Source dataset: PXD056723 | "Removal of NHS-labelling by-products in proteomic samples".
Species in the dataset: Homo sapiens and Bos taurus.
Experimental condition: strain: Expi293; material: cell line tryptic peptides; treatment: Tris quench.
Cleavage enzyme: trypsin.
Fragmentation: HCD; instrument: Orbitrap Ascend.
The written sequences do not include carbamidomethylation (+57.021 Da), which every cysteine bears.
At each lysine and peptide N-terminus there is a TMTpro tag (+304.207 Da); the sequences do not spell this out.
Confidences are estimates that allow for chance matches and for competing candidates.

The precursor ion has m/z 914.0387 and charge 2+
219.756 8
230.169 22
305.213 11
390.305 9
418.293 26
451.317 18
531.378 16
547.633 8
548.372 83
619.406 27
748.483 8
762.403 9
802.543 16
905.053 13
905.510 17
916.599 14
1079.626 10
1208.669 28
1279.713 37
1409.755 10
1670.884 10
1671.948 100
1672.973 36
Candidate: ILTGLNYEAPK
Conf.: 99%
Modified residues: only the fixed ones | Chemical formula: C72[13C]14H141N15[15N]4O23 | Monoisotopic mass: 1826.0799 Da | Mass error: -9.3 ppm | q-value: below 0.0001 | Neutral mass: 1826.063 Da | Order not shown by the fragments: T3-L5, N6-Y7
Fragment annotation: {"y2": 548.37, "b9": 1279.71, "b8": 1208.67, "y3": 619.41, "b1": 418.29, "y1": 451.32, "precursor-NH3++": 905.51, "b5": 802.54, "b2": 531.38, "precursor-H2O++": 905.05, "intact tag": 305.21, "b7": 1079.63, "a1": 390.31}